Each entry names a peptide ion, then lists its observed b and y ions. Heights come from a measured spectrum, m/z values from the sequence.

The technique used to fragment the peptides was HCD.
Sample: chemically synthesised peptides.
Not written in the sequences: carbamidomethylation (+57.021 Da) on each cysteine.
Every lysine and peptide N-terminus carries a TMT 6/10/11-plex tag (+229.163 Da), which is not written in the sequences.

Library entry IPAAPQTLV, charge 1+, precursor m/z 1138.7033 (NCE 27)
343.254 46 b1
440.307 2 b2
511.344 17 b3
557.329 35 y5
582.381 100 b4
628.366 8 y6
796.456 86 y8
807.493 9 b6
908.540 12 b7
1021.624 23 b8

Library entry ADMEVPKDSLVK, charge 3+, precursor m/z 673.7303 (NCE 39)
301.207 22 b1
376.276 61 y1
416.234 80 b2
475.344 26 y2
547.275 20 b3
574.376 4 y6²⁺
588.428 12 y3
615.352 12 b7²⁺
622.903 83 y7²⁺
672.437 23 y8²⁺
672.865 58 b8²⁺
675.460 54 y4
676.317 100 b4
716.381 14 b9²⁺
736.958 6 y9²⁺
772.923 20 b10²⁺
775.386 52 b5
790.487 17 y5
802.478 22 y10²⁺
822.458 12 b11²⁺
859.992 7 y11²⁺
1147.745 3 y6
1244.798 10 y7

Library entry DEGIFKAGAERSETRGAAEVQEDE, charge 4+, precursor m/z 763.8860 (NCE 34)
148.060 79 y1
263.087 73 y2
345.197 73 b1
392.130 7 y3
474.240 30 b2
520.189 5 y4
531.261 18 b3
544.975 34 b11³⁺
573.986 5 b12³⁺
574.839 29 b6²⁺
610.358 14 b7²⁺
617.000 43 b13³⁺
638.869 16 b8²⁺
644.345 25 b4
674.387 16 b9²⁺
702.716 12 b15³⁺
738.909 30 b10²⁺
745.403 12 b17³⁺
754.710 12 y19³⁺
769.082 12 b18³⁺
788.864 16 y14²⁺
791.414 16 b5
812.096 100 b19³⁺
845.119 34 b20³⁺
860.435 11 y22³⁺
887.805 41 b21³⁺
903.449 21 y23³⁺
924.996 7 b13²⁺
930.819 23 b22³⁺
969.161 14 b23³⁺
1131.562 12 y19²⁺
1204.544 11 y11

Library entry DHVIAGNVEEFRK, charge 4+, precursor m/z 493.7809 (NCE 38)
241.632 21 b2²⁺
291.166 9 b3²⁺
340.226 10 y3²⁺
345.197 34 b1
346.204 5 y6³⁺
347.708 2 b4²⁺
376.276 10 y1
404.748 5 y4²⁺
411.737 1 b6²⁺
469.269 4 y5²⁺
482.256 100 b2
518.803 4 y6²⁺
575.825 4 y7²⁺
581.324 22 b3
604.335 26 y8²⁺
639.854 58 y9²⁺
696.396 19 y10²⁺
745.930 1 y11²⁺
937.530 1 y5

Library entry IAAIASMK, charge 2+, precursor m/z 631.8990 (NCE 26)
343.254 70 b1
376.276 48 y1
414.291 67 b2
485.328 36 b3
594.348 34 y3
598.413 48 b4
665.385 58 y4
669.450 25 b5
756.482 16 b6
778.469 30 y5
849.507 41 y6
887.522 21 b7
920.544 100 y7

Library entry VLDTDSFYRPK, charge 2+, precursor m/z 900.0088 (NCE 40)
329.239 74 b1
376.276 28 y1
442.323 21 b2
473.328 100 y2
513.800 13 y6²⁺
557.350 50 b3
621.838 7 y8²⁺
629.430 5 y3
658.397 5 b4
663.848 5 b9²⁺
773.424 25 b5
792.493 5 y4
860.456 9 b6
939.561 4 y5
1007.525 4 b7
1026.593 49 y6
1141.620 5 y7
1170.588 3 b8
1242.668 20 y8
1357.695 7 y9
1470.779 7 y10

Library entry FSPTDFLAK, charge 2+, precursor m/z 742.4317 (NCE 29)
376.276 29 y1
377.239 49 b1
447.313 24 y2
464.271 63 b2
510.800 2 y7²⁺
554.316 6 y8²⁺
560.397 11 y3
662.371 5 b4
707.465 99 y4
777.398 100 b5
822.492 7 y5
923.540 4 y6
924.466 7 b6
1020.593 58 y7
1037.551 14 b7
1107.625 42 y8
1108.588 24 b8

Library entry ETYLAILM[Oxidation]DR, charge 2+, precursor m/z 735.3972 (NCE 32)
175.119 100 y1
290.146 10 y2
359.213 41 b1
437.181 2 y3
460.260 18 b2
550.265 3 y4
623.324 26 b3
663.349 3 y5
734.387 9 y6
736.408 40 b4
807.445 84 b5
847.471 6 y7
920.529 66 b6
1010.534 5 y8
1033.613 25 b7
1111.582 13 y9
1295.675 13 b9

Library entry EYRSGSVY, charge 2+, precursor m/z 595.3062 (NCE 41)
182.081 49 y1
281.150 10 y2
359.213 54 b1
368.182 15 y3
383.208 6 b4²⁺
411.719 6 b5²⁺
455.235 45 b6²⁺
504.769 11 b7²⁺
522.276 46 b2
668.336 38 y6
822.431 14 b5
831.400 100 y7
909.463 12 b6

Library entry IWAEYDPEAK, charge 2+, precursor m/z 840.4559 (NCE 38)
343.254 45 b1
376.276 20 y1
447.313 24 y2
529.334 20 b2
576.355 3 y3
600.371 13 b3
673.408 100 y4
729.413 20 b4
788.435 5 y5
892.477 5 b5
951.498 5 y6
1007.504 32 b6
1080.541 3 y7
1151.578 3 y8
1233.599 2 b8
1304.636 1 b9
1337.657 3 y9